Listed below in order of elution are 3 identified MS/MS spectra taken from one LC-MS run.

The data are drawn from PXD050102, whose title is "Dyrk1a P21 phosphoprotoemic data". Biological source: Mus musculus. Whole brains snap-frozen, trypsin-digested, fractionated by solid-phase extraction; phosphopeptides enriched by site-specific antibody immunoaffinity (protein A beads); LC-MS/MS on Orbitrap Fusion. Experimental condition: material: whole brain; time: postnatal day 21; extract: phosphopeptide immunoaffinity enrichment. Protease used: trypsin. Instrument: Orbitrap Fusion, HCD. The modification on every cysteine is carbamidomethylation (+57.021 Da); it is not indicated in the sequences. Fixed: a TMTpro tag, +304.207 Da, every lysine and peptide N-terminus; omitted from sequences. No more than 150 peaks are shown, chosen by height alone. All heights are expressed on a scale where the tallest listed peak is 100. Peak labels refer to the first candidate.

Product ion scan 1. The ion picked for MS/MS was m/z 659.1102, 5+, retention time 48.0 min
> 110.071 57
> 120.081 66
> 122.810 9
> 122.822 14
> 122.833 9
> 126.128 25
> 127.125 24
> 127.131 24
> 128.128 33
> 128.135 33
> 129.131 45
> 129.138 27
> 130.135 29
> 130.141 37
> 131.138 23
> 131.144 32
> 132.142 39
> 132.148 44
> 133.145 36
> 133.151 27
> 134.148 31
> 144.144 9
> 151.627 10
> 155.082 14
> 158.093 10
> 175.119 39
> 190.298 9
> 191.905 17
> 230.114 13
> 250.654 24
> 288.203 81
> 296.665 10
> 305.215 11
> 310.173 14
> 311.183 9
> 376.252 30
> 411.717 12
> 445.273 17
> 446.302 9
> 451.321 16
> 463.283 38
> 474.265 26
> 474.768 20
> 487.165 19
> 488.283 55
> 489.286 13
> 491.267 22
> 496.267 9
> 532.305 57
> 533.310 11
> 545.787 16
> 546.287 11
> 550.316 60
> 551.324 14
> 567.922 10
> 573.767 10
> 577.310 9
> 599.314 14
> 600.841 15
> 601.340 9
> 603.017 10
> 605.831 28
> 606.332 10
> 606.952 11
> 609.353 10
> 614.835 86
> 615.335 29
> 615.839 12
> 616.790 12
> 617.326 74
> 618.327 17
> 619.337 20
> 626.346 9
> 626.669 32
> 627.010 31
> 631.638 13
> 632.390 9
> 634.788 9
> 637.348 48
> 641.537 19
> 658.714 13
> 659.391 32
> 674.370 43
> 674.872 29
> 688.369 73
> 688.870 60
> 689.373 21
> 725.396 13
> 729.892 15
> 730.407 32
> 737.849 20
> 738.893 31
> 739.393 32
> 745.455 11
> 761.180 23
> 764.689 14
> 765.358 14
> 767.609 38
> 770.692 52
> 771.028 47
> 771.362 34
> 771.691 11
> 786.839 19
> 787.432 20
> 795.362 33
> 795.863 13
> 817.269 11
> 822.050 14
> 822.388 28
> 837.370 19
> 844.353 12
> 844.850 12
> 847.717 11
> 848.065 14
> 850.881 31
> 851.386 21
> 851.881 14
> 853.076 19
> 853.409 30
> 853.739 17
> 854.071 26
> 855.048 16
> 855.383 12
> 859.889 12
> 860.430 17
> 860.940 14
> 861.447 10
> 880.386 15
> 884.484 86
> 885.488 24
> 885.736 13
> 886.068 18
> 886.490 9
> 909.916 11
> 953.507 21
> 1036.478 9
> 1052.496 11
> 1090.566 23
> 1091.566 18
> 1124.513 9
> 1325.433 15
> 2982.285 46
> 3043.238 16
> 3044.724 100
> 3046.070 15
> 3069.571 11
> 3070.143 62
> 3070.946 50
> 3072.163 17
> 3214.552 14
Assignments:
110.071,imm. H
120.081,imm. F
126.128,reporter
127.125,reporter
127.131,reporter
128.128,reporter
128.135,reporter
129.131,reporter
129.138,reporter
130.135,reporter
130.141,reporter
131.138,reporter
131.144,reporter
132.142,reporter
132.148,reporter
133.145,reporter
133.151,reporter
134.148,reporter
155.082,internal-PG
158.093,y1-NH3
175.119,y1
230.114,internal-TQ
288.203,y2
305.215,tag ion
311.183,internal-PGR
376.252,b1
445.273,b2-H2O
463.283,b2
474.265,b7^2
474.768,b7^2 13C
488.283,y4
489.286,y4 13C
532.305,b3-H2O
533.310,b3-H2O 13C
545.787,y10-H3PO4^2
546.287,y10-H3PO4^2 13C
550.316,b3
551.324,b3 13C
599.314,y5-H2O
605.831,b10-H2O^2
606.332,b10-H2O^2 13C
609.353,a4
614.835,b10^2
615.335,b10^2 13C
615.839,b10^2 13C2
617.326,y5
618.327,y5 13C
619.337,b4-H2O
637.348,b4
688.369,b11^2
688.870,b11^2 13C
689.373,b11^2 13C2
729.892,b12-H2O^2
730.407,y6
737.849,y13-H3PO4^2
738.893,b12^2
739.393,b12^2 13C
786.839,y13^2
787.432,y7
795.362,y14-H3PO4^2
795.863,y14-H3PO4^2 13C
844.353,y14^2
844.850,y14^2 13C
860.430,b14^2
884.484,y8
885.488,y8 13C
885.736,y23^3
886.068,y23^3 13C
886.490,y8 13C2
909.916,y16-H3PO4^2
953.507,y9-H3PO4
1052.496,b17^2
1090.566,y10-H3PO4
1091.566,y10-H3PO4 13C
Likeliest peptide: ASSSPGRPPSFTQDCSHHS[Phospho]PGLEAEIR
P(correct): 99%
Molecular formula: C129[13C]7H213N40[15N]2O49PS
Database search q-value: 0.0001

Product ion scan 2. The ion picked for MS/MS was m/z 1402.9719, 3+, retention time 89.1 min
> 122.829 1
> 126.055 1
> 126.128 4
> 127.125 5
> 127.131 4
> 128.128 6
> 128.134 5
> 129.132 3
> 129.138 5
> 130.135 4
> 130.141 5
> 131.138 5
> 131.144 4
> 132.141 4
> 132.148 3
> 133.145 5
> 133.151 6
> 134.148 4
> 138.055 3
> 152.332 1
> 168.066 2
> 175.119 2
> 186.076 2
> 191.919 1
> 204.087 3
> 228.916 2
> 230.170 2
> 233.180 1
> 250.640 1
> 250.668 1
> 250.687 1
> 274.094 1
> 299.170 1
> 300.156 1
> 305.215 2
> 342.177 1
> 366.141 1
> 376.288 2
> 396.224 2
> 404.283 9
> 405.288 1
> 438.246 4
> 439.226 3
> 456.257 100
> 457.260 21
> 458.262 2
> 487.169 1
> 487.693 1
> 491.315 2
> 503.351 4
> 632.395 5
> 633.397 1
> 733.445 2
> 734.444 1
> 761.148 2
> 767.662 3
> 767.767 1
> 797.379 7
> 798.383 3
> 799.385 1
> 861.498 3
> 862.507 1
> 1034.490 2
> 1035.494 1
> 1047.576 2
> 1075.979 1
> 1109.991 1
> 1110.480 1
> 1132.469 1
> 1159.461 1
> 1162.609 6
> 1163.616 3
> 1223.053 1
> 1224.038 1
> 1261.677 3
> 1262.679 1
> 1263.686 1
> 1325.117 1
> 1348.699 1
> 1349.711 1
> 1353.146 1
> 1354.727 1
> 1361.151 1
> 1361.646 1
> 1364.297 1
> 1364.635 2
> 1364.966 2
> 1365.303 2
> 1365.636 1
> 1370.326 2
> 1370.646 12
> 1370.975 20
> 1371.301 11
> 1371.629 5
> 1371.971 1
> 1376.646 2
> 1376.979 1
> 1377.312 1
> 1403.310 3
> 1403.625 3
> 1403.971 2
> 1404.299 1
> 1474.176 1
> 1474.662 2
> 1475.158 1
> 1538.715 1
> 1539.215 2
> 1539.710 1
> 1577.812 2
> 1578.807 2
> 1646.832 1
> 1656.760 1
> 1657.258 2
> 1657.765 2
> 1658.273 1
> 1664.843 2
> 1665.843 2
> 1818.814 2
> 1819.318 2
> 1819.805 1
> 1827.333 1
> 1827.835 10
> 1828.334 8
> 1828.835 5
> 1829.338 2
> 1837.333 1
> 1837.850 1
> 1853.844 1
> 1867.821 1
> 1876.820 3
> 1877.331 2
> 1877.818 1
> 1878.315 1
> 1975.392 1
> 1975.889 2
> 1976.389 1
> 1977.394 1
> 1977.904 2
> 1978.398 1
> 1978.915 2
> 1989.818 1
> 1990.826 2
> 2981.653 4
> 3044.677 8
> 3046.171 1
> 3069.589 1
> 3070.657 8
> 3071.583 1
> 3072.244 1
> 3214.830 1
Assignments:
126.128,reporter
127.125,reporter
127.131,reporter
128.128,reporter
128.134,reporter
129.132,reporter
129.138,reporter
130.135,reporter
130.141,reporter
131.138,reporter
131.144,reporter
132.141,reporter
132.148,reporter
133.145,reporter
133.151,reporter
134.148,reporter
175.119,y1
305.215,tag ion
342.177,y3-NH3
376.288,a1
404.283,b1
405.288,b1 13C
438.246,y4-H2O
439.226,y4-NH3
456.257,y4
457.260,y4 13C
458.262,y4 13C2
503.351,b2
632.395,b3
633.397,b3 13C
733.445,b4
734.444,b4 13C
797.379,y7
798.383,y7 13C
799.385,y7 13C2
861.498,b5
862.507,b5 13C
1034.490,y10-H3PO4
1035.494,y10-H3PO4 13C
1047.576,b6
1109.991,y20-H3PO4^2
1132.469,y10
1162.609,b7
1163.616,b7 13C
1261.677,b8
1262.679,b8 13C
1263.686,b8 13C2
1348.699,b9
1349.711,b9 13C
1577.812,b12
1578.807,b12 13C
1646.832,b13-H2O
1656.760,b28-H3PO4^2
1657.258,b28-H3PO4^2 13C
1657.765,b28-H3PO4^2 13C2
1658.273,b28-H3PO4^2 13C3
1664.843,b13
1665.843,b13 13C
1818.814,b30^2
1819.318,b30^2 13C
1819.805,b30^2 13C2
1827.333,b31-H3PO4^2
1867.821,b31-NH3^2
Likeliest peptide: VVETQWDVSSAASPESPEECARPEEPAS[Phospho]PEDPPSR
P(correct): 90%
Runners-up: VVETQWDVSSAASPES[Phospho]PEECARPEEPASPEDPPSR - 5%
The site of the modification is ambiguous.
Molecular formula: C168[13C]7H270N45[15N]2O69PS
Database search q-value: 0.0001

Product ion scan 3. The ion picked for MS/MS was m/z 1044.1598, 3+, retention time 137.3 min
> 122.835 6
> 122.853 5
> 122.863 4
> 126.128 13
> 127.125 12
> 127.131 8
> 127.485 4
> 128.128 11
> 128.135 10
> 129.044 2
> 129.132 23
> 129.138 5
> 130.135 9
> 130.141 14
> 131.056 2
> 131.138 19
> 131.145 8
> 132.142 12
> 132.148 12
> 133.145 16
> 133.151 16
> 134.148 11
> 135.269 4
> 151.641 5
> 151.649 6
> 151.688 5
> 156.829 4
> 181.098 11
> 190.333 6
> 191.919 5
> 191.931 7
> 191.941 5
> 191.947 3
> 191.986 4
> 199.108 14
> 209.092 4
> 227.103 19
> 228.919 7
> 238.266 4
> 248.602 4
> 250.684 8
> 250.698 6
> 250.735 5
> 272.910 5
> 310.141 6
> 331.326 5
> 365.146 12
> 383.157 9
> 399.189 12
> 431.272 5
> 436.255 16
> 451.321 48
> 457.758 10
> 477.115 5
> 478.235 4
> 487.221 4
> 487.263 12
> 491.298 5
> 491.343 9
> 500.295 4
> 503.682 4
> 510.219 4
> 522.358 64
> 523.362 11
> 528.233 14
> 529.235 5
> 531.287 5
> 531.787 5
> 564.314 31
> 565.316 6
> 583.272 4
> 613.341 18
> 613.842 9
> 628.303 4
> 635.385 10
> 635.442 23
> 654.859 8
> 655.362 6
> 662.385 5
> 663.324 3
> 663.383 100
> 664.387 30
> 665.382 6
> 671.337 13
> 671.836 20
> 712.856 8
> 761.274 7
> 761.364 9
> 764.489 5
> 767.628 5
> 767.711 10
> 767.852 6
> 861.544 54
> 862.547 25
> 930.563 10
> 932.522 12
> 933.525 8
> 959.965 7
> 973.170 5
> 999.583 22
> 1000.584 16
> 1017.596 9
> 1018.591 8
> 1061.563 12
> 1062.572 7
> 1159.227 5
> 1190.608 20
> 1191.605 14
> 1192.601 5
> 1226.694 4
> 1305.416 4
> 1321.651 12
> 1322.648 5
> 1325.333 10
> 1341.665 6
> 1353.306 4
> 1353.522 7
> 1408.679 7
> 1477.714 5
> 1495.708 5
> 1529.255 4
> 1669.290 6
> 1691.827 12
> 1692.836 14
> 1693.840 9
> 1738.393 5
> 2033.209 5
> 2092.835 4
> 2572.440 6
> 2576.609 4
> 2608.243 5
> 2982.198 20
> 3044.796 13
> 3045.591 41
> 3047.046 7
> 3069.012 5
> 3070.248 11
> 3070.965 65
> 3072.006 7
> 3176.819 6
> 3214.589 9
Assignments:
126.128,reporter
127.125,reporter
127.131,reporter
128.128,reporter
128.135,reporter
129.132,reporter
129.138,reporter
130.135,reporter
130.141,reporter
131.138,reporter
131.145,reporter
132.142,reporter
132.148,reporter
133.145,reporter
133.151,reporter
134.148,reporter
181.098,internal-PT-H2O
199.108,internal-PT
209.092,internal-PE-H2O
227.103,internal-PE
399.189,internal-PTAE
431.272,y5^2
436.255,b1
451.321,y1
522.358,y2
523.362,y2 13C
528.233,internal-PTAEE
529.235,internal-PTAEE 13C
564.314,b2
565.316,b2 13C
635.385,a3
635.442,y3
663.383,b3
664.387,b3 13C
671.337,y9^2
671.836,y9^2 13C
712.856,y10-H3PO4^2
764.489,y4
861.544,y5
862.547,y5 13C
930.563,y6-H3PO4
932.522,b6
933.525,b6 13C
1017.596,y7-H3PO4
1018.591,y7-H3PO4 13C
1061.563,b7
1062.572,b7 13C
1190.608,b8
1191.605,b8 13C
1192.601,b8 13C2
1321.651,b9
1322.648,b9 13C
1341.665,y9
1408.679,b10
1477.714,b11-H2O
1495.708,b11
1691.827,b13-H3PO4
1692.836,b13-H3PO4 13C
1693.840,b13-H3PO4 13C2
Likeliest peptide: MQVPTAEEMSSLT[Phospho]PESS[Phospho]PELAK
P(correct): 90%
Runners-up: MQVPTAEEMSSLT[Phospho]PES[Phospho]SPELAK - 5%
The site of the modification is ambiguous.
Molecular formula: C115[13C]14H216N26[15N]4O50P2S2